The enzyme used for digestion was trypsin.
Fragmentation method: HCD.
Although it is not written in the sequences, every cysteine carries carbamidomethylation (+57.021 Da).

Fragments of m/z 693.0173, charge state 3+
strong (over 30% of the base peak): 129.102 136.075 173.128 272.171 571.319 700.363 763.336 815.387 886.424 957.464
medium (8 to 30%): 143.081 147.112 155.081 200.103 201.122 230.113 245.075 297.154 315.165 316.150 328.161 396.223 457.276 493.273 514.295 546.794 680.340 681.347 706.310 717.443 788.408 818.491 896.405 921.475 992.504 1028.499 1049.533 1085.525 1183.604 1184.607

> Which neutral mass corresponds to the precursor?
Computed: 2076.030 Da. Method: (m/z − 1.00728) × 3.

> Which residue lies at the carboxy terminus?
K (lysine).

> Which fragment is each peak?
129.102 -> y1-H2O; 136.075 -> immonium Y; 143.081 -> AA internal; 147.112 -> y1; 155.081 -> GP internal; 200.103 -> AGA internal; 245.075 -> DE internal; 457.276 -> y4; 514.295 -> y5; 571.319 -> y6; 680.340 -> b5; 700.363 -> y7; 815.387 -> y8; 886.424 -> y9; 921.475 -> b8; 957.464 -> y10; 1028.499 -> y11; 1049.533 -> b10; 1085.525 -> y12

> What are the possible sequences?
1. YKQM(ox)LLAGAGAAADEGGPNVK (0.99)

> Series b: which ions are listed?
b5, b8 and b10.

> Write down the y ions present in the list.
y1, y4, y5, y6, y7, y8, y9, y10, y11 and y12.

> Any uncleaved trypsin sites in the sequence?
1, namely after K2.